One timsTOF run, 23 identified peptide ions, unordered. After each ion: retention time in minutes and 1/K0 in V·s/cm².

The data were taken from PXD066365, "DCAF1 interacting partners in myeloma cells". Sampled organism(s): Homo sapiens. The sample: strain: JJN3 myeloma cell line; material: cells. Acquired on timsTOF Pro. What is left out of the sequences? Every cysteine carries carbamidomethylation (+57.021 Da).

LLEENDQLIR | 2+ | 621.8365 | 63.4 min | 0.907
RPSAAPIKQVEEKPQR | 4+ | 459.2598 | 33.0 min | 0.793
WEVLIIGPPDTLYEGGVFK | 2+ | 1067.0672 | 110.6 min | 1.194
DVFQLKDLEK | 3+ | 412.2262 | 68.0 min | 0.727
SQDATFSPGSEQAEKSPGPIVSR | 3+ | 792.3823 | 56.5 min | 0.887
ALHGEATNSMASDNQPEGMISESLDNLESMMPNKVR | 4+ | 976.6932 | 104.5 min | 1.025
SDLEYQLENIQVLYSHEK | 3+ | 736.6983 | 94.1 min | 0.954
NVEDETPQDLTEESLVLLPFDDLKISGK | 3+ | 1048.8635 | 110.7 min | 1.070
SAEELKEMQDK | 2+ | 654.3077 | 35.7 min | 0.932
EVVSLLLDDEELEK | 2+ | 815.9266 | 95.1 min | 1.053
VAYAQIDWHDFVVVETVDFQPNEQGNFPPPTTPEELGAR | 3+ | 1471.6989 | 110.2 min | 1.226
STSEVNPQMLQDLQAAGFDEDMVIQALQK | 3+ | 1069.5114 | 112.7 min | 1.154
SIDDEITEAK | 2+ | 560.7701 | 50.8 min | 0.866
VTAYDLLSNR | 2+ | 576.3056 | 72.6 min | 0.894
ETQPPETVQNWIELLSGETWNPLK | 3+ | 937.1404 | 118.1 min | 1.090
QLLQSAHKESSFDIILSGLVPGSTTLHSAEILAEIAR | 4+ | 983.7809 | 109.9 min | 1.042
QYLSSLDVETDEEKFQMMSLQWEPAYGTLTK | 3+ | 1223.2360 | 108.2 min | 1.134
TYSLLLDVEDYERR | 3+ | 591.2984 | 91.4 min | 0.856
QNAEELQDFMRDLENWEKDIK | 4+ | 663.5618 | 109.2 min | 0.875
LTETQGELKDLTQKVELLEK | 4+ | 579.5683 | 89.8 min | 0.854
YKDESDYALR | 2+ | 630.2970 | 39.5 min | 0.912
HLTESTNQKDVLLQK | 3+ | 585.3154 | 40.9 min | 0.850
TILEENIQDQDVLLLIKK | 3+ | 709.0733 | 97.0 min | 0.939